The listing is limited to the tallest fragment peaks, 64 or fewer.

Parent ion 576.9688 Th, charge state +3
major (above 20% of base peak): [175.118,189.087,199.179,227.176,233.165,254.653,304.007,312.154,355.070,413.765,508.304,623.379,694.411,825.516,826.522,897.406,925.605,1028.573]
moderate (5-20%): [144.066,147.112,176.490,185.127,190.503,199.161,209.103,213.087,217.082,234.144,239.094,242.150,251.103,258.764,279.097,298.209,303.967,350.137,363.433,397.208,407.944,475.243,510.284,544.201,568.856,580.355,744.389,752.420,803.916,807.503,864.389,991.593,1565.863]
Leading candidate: DTFSIHYLMLPHVR
Conf.: 90%
Molecular formula: C80H121N21O20S | Calculated mass: 1727.8817 Da | Intensity explained: 16% | Bond coverage: 6 of 13 | Protein match: Isoleucine--tRNA ligase, cytoplasmic (IARS1, A0AAA9TK25) | Protein positions: 813-826 | Organism: Bos taurus | Precursor neutral mass: 1727.885 Da | Residues the ladder does not order: D1-T2, F3-H6, M9-L10, P11-V13
Peak identities: 175.118 -> y_1 | 189.087 -> a_2 | 217.082 -> b_2 | 254.653 -> y_4++ | 508.304 -> y_4 | 752.420 -> y_6 | 864.389 -> b_7 | 1028.573 -> y_8
Looks chimeric with: AHMGM[+15.9949]FTELAILYSK [z=3] - 147.112 -> y_1 | 209.103 -> b_2 | 234.144 -> y_2 | 397.208 -> y_3 | 544.201 -> b_5 | 623.379 -> y_5 | 694.411 -> y_6 | 807.503 -> y_7

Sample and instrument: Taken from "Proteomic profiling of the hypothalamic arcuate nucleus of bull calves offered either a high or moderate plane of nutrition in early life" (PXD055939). Organism(s): Bos taurus. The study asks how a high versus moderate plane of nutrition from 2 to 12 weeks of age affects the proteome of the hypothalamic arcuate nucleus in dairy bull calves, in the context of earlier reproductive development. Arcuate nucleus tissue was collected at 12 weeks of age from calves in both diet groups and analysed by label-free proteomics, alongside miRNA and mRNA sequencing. Conditions of this sample: material: hypothalamic arcuate nucleus. Digestion enzyme: trypsin. Instrument: Q Exactive HF (fragmentation by HCD).